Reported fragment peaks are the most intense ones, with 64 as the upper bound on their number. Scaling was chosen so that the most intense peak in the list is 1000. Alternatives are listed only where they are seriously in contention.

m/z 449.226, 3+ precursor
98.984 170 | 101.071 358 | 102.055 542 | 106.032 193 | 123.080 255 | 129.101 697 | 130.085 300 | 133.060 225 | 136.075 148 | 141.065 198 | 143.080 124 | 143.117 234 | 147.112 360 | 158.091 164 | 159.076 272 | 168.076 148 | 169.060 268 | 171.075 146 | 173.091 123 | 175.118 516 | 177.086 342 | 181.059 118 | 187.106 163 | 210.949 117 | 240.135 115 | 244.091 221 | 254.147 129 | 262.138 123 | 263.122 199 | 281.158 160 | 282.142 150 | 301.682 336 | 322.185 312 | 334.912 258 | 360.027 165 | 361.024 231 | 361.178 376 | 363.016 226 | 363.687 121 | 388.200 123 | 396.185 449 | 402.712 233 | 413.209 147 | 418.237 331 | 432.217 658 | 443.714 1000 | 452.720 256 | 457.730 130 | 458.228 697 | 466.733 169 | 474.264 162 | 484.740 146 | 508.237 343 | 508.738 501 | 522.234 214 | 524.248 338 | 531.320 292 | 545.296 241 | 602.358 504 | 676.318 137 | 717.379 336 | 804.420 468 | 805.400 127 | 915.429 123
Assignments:
  101.07 a1
  129.10 y1-H2O
  130.09 y1-NH3
  147.11 y1
  158.09 a2
  168.08 b2-H2O
  169.06 b2-NH3
  262.14 y2
  281.16 b3-H2O
  282.14 b3-NH3
  301.68 y5 2+
  396.19 b4-H2O
  402.71 y7 2+
  418.24 y3
  457.73 y8-H2O 2+
  458.23 y8-NH3 2+
  524.25 y9 2+
  531.32 y4
  602.36 y5
  717.38 y6
  804.42 y7
Best candidate: QGLDQSDAIRDK (confidence 99%)
Theoretical neutral mass: 1344.6634 Da | Matched intensity: 39% | Bonds covered: 8 of 11 | Protein's organism: Nitrospira moscoviensis | Precursor neutral mass: 1344.656 Da

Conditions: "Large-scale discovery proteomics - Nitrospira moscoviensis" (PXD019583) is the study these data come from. The specimen is from Nitrospira moscoviensis. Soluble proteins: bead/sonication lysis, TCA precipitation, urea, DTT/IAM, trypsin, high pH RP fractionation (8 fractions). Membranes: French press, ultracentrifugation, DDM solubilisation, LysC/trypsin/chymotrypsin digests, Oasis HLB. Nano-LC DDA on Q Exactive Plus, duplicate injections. Sample conditions: run type: fraction series; strain: M-1; genome: NZ_CP011801.1; material: cells; medium: NOB mineral salts medium with nitrite; setting: membrane bioreactor, steady state; extract: soluble protein fraction, high pH reversed-phase fractionated; fraction: high pH fraction 1. Enzyme used for proteolysis: trypsin.